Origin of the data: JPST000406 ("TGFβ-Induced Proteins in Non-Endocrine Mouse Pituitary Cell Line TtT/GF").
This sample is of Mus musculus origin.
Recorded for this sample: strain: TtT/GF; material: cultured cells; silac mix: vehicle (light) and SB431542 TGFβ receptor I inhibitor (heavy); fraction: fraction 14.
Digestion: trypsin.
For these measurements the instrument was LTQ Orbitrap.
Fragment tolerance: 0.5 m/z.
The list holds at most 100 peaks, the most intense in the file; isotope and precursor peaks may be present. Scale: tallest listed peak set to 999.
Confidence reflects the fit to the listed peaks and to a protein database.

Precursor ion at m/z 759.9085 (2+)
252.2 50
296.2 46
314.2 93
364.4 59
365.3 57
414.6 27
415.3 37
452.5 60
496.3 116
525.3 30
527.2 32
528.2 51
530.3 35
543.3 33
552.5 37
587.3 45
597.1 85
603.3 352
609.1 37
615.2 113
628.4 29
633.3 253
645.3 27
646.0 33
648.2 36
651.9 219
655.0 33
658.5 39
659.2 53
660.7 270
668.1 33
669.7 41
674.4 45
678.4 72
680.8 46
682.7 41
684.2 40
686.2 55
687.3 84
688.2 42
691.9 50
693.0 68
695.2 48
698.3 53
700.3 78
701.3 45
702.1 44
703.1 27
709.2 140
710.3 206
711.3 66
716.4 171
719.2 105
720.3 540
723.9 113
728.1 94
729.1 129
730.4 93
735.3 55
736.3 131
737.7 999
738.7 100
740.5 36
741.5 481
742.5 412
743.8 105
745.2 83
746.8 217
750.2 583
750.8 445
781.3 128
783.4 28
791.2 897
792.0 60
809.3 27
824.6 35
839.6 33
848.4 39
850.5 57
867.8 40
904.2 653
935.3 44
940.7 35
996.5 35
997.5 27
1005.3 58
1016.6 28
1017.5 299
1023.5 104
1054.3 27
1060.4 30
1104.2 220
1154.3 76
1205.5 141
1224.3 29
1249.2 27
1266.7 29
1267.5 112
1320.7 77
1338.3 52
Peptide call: TPDTSLLASHMLAR[Label:13C(6)]
Certainty: 0.99
Close rivals: nothing close
Modified residues: a heavy SILAC label on R14; Molecular formula: C58[13C]6H109N19O21S; Theoretical neutral mass: 1517.7967 Da; Precursor mass error: +3.8 ppm; Bond coverage: 10 of 13; From protein: Prostaglandin F2 receptor negative regulator (Ptgfrn, Q9WV91); Protein's organism: Mus musculus; Neutral mass: 1517.802 Da; Order not shown by the fragments: P2-D3, T4-S5, A13-R14
Assignments: 252.2 -> y2, 314.2 -> b3, 496.3 -> y4, 587.3 -> a6, 597.1 -> b6-H2O, 603.3 -> y11++, 615.2 -> b6, 633.3 -> y5, 651.9 -> y12-H2O++, 660.7 -> y12++ or b13-H2O++, 709.2 -> y13++, 710.3 -> b7-H2O, 711.3 -> b7-H2O isotope, 720.3 -> y6, 728.1 -> b7, 750.8 -> parent-H2O++, 781.3 -> b8-H2O, 791.2 -> y7, 904.2 -> y8, 1017.5 -> y9, 1023.5 -> b10, 1154.3 -> b11, 1205.5 -> y11, 1267.5 -> b12